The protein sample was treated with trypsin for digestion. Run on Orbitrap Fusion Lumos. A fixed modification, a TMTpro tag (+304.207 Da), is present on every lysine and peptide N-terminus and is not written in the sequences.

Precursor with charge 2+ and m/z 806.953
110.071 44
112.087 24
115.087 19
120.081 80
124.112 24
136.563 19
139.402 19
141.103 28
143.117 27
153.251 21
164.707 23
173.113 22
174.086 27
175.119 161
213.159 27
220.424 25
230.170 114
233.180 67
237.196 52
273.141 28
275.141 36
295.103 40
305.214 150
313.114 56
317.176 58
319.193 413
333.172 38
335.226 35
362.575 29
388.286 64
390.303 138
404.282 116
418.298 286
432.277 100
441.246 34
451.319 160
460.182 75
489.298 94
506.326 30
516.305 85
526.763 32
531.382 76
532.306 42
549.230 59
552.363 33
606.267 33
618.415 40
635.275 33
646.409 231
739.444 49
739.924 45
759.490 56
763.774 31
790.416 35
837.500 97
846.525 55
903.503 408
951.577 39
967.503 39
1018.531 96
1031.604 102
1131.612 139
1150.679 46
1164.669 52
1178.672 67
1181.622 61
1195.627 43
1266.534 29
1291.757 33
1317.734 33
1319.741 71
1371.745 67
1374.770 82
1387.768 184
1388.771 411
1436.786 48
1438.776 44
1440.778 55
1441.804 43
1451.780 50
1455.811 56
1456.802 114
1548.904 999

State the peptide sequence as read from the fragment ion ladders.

The precursor at m/z 806.953, charge 2+, has a neutral mass of 1611.891 Da.

Here is the b series, read from the N-terminus and starting from a proton (1.007):
b1 418.298: +417.291 = L/I with the terminal +304.21
b2 531.382: +113.084 = L/I
b3 646.409: +115.027 = D
b4 759.490: +113.081 = L/I
b5 846.525: +87.035 = S
b7 1031.604: +185.079 = maybe A + N, or G + Q; order not shown
b8 1178.672: +147.068 = F
b9 1291.757: +113.085 = L/I
Gap from the last b ion to MH+ - H2O: 303.13 = maybe M(+15.99) + R; order not shown

Together the steps give LLDLS<gap 185.079>FL<gap 303.13>, with each open stretch written as its mass. L stands for leucine or isoleucine, which have the same mass.

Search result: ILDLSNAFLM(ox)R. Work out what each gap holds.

Gap 185.079 -> NA (185.080)
Gap 303.13 -> M(ox)R (303.137)
The whole peptide comes to 1611.898 Da, against 1611.891 measured.

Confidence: 0.99
Matched peaks:
ion	m/z
R-NH3 immonium	112.087
F immonium	120.081
y1+	175.119
tag ion	305.214
a1+	390.303
b1+	418.298
b2+	531.382
a3+	618.415
b3+	646.409
b4+	759.490
y7-CH4SO+	790.416
b5+	846.525
y8-CH4SO+	903.503
y8+	967.503
y9-CH4SO+	1018.531
b7+	1031.604
y10-CH4SO+	1131.612
a8+	1150.679
b8+	1178.672
b9+	1291.757